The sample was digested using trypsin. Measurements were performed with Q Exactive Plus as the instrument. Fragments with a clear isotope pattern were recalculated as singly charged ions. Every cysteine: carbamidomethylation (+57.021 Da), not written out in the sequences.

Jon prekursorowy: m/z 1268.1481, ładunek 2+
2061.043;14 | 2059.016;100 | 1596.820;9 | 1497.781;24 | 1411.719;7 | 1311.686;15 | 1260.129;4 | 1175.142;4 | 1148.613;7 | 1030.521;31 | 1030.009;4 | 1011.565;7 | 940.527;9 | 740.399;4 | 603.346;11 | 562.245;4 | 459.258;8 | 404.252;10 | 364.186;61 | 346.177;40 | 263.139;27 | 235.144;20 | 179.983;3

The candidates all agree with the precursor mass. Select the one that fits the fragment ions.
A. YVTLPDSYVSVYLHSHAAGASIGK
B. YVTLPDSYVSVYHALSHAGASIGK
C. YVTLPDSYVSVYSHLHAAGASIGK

Option B.

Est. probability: 0.99
Peak identities: 2059.02 y20, 364.19 b3, 346.18 b3-H2O, 263.14 b2, 1497.78 y15, 235.14 a2, 1311.69 y13, 2061.04 b19, 603.35 y7, 404.25 y4, 940.53 y10, 1596.82 y16, 459.26 b4-H2O, 1011.57 y11, 1148.61 y12, 1030.01 y20²⁺, 740.40 y8